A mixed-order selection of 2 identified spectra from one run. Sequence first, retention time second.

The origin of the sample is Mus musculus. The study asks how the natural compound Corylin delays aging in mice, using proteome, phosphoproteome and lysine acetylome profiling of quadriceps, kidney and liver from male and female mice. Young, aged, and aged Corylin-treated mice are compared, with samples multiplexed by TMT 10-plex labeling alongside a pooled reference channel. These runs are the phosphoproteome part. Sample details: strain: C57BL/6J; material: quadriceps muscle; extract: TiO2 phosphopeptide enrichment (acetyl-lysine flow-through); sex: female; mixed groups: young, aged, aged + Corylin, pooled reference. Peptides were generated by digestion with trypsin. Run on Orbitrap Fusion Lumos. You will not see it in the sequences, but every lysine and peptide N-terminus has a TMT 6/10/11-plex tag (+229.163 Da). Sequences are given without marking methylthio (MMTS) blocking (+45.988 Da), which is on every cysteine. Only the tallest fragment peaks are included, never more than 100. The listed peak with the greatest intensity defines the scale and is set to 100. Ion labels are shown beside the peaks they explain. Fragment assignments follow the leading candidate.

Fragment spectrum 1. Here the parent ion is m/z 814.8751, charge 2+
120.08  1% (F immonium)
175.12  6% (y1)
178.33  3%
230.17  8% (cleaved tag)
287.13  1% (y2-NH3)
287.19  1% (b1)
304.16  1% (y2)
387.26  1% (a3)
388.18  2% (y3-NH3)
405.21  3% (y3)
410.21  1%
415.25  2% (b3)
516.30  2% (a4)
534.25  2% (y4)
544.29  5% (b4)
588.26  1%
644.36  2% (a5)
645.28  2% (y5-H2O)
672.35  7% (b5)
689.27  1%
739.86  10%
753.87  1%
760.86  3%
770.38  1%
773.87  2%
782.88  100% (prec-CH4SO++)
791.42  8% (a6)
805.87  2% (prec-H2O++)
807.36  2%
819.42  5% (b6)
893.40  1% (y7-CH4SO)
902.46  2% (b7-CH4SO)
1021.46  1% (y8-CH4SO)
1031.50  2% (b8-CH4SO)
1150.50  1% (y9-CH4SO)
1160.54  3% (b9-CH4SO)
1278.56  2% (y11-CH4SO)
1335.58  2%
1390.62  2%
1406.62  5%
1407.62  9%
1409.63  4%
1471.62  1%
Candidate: GGAEQFM[+15.9949]EETER
How sure: 0.99
RT: 29.5 min

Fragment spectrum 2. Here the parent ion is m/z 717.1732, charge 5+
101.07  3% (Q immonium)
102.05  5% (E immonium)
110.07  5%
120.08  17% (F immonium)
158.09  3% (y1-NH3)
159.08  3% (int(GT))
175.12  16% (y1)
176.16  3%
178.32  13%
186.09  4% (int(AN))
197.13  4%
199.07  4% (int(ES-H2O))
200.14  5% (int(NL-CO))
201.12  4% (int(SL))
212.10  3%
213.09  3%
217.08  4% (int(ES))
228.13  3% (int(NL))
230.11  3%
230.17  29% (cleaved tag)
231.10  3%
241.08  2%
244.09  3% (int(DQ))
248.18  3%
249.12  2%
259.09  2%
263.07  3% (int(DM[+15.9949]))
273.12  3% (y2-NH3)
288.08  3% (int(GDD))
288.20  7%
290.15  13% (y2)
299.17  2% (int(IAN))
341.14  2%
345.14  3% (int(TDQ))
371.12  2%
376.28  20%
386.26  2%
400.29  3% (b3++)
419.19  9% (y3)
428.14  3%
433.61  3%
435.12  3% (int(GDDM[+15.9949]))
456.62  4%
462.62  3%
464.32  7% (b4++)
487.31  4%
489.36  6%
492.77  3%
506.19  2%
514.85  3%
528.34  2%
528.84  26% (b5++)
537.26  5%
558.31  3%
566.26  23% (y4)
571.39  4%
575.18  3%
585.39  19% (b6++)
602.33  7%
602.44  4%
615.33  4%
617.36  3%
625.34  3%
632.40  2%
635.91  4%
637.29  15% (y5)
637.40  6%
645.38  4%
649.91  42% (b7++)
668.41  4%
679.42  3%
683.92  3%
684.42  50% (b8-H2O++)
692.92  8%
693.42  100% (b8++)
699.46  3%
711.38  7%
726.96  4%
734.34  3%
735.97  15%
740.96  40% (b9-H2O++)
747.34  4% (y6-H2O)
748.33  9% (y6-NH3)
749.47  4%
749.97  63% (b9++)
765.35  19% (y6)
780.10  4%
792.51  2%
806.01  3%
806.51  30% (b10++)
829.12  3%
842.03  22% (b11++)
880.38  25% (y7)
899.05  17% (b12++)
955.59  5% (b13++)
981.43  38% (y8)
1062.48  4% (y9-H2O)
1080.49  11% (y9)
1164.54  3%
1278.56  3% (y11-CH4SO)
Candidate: VKLQELESLIANLGTGDDM[+15.9949]VTDQAFEDR
How sure: 0.99
RT: 84.2 min